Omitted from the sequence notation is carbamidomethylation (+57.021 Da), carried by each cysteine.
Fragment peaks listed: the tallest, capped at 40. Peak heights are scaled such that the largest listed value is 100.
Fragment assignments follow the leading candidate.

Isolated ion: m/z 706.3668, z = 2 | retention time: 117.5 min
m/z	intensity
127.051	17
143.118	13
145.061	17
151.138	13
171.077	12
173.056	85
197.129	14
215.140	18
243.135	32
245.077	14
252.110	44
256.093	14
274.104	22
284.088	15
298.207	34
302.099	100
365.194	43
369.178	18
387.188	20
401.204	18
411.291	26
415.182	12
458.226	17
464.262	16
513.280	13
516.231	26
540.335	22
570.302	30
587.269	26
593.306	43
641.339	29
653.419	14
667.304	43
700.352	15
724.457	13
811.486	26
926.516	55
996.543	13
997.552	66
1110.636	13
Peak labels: y1 (151.14), y2 (298.21), y3 (411.29), y4 (540.34), y5 (653.42), y6 (724.46), y7 (811.49), y8 (926.52), y9 (997.55), y10 (1110.64), b2 (173.06), b3 (302.10), b4 (415.18), b3-H2O (284.09), a2 (145.06), a3 (274.10), a4 (387.19), internal-EL-CO (215.14), internal-EL (243.14), internal-DE (245.08), internal-SALE (401.20)
Top candidate: GDELADSALEIFK(+4), firm
PTMs: a SILAC label on K13
Theoretical neutral mass: 1410.7180 Da
Error: +0.7 ppm
Share of listed intensity explained: 59%
Bonds covered: 11 of 12
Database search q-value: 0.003
Source protein: Transforming growth factor-beta-induced protein ig-h3 (TGFBI, Q15582)
Position in protein: 643-655
Organism: Homo sapiens
Measured neutral mass: 1410.719 Da

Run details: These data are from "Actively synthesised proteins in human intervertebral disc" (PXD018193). Sample origin: Homo sapiens. Digestion: trypsin. Spectra were acquired by HCD fragmentation; the instrument was Orbitrap Fusion Lumos.